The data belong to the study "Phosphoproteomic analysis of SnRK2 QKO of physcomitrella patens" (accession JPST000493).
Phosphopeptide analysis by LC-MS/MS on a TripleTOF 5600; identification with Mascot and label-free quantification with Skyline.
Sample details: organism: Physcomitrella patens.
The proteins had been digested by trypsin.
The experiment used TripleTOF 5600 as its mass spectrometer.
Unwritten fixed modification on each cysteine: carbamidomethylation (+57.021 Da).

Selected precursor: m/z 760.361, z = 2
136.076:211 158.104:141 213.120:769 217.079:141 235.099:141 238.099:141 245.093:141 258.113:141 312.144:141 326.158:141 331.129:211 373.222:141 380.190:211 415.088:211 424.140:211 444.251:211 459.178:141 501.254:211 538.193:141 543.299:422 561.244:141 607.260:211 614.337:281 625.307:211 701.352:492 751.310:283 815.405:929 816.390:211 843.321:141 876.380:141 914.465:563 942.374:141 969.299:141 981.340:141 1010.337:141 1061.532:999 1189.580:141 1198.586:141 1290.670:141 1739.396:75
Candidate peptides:
#1 DNTQFVNGTPVGDR (prob. 98%)
Formula: C63H98N20O24
Calculated monoisotopic mass: 1518.7063 Da
Matched intensity: 41%
Backbone bonds with an ion: 7 of 13
Residues whose order the peaks leave open: D1-T3, P10-R14
Peak labels: 543.299 = y5 | 701.352 = y7 | 815.405 = y8 | 914.465 = y9 | 1061.532 = y10 | 1189.580 = y11 | 331.129 = b3 | 459.178 = b4 | 876.380 = b8